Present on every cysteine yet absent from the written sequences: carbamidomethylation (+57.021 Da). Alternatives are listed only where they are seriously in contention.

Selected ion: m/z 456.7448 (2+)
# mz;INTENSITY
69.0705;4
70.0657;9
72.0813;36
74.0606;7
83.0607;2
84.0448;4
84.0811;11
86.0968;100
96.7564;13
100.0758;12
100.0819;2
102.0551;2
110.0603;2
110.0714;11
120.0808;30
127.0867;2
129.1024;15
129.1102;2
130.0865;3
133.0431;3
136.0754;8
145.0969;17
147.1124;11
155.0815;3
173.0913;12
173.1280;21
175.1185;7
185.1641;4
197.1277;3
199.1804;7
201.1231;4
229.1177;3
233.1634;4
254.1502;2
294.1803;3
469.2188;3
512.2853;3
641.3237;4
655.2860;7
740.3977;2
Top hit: ATVEAFFK (99%)
Calculated mass: 911.4753 Da | Precursor error: -0.2 ppm | Source protein: Hsp90 chaperone protein kinase-targeting subunit (TRIADDRAFT_32935, B3SC16) | Position in protein: 225-232 | Neutral mass: 911.475 Da
Peaks accounted for:
imm V	72.0813
imm T	74.0606
imm E-H2O	84.0448
imm K-NH3	84.0811
imm E	102.0551
imm F	120.0808
y1-H2O	129.1024
y1-NH3	130.0865
a2	145.0969
y1	147.1124
b2-H2O	155.0815
b2	173.0913
b3-H2O	254.1502
y2	294.1803
y4	512.2853
y5	641.3237
y6	740.3977

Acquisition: The origin of the sample is Trichoplax sp. H2. Conditions of this sample: material: whole animals. The protease used was trypsin. Spectra were acquired by HCD fragmentation; the instrument was Q Exactive.